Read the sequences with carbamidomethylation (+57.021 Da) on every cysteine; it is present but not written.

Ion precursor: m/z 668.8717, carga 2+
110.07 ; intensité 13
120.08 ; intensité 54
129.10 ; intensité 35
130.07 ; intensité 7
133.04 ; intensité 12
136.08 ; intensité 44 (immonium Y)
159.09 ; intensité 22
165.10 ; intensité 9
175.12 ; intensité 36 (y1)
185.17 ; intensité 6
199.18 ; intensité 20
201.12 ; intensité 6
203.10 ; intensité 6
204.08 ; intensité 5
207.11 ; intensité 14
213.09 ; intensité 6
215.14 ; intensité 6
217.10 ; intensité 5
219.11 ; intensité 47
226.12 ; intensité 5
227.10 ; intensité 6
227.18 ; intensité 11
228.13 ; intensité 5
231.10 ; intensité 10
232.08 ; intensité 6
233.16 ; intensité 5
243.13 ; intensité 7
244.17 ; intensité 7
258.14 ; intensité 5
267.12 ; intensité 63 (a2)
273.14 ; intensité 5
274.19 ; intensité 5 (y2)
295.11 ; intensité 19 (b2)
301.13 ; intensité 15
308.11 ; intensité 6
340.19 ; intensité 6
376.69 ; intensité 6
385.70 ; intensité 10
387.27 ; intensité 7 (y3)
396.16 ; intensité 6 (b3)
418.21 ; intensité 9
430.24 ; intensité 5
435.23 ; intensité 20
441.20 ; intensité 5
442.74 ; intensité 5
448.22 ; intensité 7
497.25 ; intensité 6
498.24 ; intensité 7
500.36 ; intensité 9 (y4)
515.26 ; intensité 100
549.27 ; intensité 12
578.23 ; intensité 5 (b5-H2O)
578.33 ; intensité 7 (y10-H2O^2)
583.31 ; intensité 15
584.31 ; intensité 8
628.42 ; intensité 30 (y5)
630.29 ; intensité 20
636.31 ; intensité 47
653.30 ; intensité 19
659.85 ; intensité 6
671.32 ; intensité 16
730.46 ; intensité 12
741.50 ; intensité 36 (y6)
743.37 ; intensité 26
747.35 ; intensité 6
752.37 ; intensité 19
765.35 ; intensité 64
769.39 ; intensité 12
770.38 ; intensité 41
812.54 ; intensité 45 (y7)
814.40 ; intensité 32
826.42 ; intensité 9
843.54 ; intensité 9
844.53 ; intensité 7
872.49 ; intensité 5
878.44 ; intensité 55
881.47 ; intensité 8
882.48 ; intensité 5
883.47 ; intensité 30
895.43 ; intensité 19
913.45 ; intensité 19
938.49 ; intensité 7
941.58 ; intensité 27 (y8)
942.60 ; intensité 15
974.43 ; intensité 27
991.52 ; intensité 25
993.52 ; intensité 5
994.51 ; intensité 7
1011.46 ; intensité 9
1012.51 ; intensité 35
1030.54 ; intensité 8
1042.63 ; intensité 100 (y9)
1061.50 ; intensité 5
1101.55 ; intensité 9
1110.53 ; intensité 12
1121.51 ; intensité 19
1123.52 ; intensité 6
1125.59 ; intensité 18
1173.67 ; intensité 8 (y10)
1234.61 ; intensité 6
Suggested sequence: YMTEAIQLIVR (firm, 99%)
Elemental formula: C60H101N15O17S | Theoretical neutral mass: 1335.7221 Da | Error: +5.1 ppm | Bond coverage: 10 of 10 | Source protein: Phosphoglucomutase-1 (Pgm1, Q9D0F9) | Taxon: Mus musculus | Order not shown by the fragments: none

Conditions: Sample organism: Mus musculus. Recorded for this sample: material: primary myoblasts; genotype: floxed control (Tnf flox); time: 2 days differentiation; extract: cytoplasmic protein fraction. Digestion was done with trypsin. Which instrument and fragmentation? Orbitrap Exploris 480 and HCD.